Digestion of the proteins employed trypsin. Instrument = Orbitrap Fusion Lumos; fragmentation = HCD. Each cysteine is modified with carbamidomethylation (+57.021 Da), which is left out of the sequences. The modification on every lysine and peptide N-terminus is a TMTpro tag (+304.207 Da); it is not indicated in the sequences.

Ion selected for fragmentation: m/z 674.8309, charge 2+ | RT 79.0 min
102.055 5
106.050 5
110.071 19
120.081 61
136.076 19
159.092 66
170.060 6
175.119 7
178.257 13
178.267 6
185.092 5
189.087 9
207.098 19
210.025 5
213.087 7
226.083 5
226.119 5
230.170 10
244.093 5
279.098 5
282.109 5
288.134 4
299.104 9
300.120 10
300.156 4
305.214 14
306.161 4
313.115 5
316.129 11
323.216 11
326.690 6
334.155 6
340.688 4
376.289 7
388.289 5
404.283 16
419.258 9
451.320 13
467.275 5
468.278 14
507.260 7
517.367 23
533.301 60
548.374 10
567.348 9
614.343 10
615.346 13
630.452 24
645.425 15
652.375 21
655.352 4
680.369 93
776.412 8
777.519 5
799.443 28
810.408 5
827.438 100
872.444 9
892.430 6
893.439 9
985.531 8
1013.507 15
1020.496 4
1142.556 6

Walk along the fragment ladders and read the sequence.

The precursor at m/z 674.8309, charge 2+, has a neutral mass of 1347.647 Da.

The b series is read from the N-terminus and starts from a proton (1.007):
b1 419.258: +418.251 = N with the terminal +304.21
b2 533.301: +114.043 = N
b3 680.369: +147.068 = F
b4 827.438: +147.069 = F
b5 1013.507: +186.069 = W
b6 1142.556: +129.049 = E
From the final b ion to the whole peptide (MH+ minus water): 188.09 = possibly S + T

From these steps alone: NNFFWE[gap 188.09].

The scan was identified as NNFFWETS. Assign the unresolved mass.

TS accounts for the 188.09 gap (calc. 188.080).
Its calculated mass is 1347.642 Da, and the precursor gives 1347.647.

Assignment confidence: 99%
Assigned peaks: 827.438 is b4, 680.369 is b3, 159.092 is immonium W, 120.081 is immonium F, 533.301 is b2, 799.443 is a4, 652.375 is a3, 207.098 is y2, 1013.507 is b5, 305.214 is whole tag, 316.129 is int. WE, 419.258 is b1, 189.087 is y2-H2O, 334.155 is int. FW, 1142.556 is b6, 106.050 is y1, 810.408 is b4-NH3, 102.055 is immonium E, 288.134 is int. WE-CO, 306.161 is int. FW-CO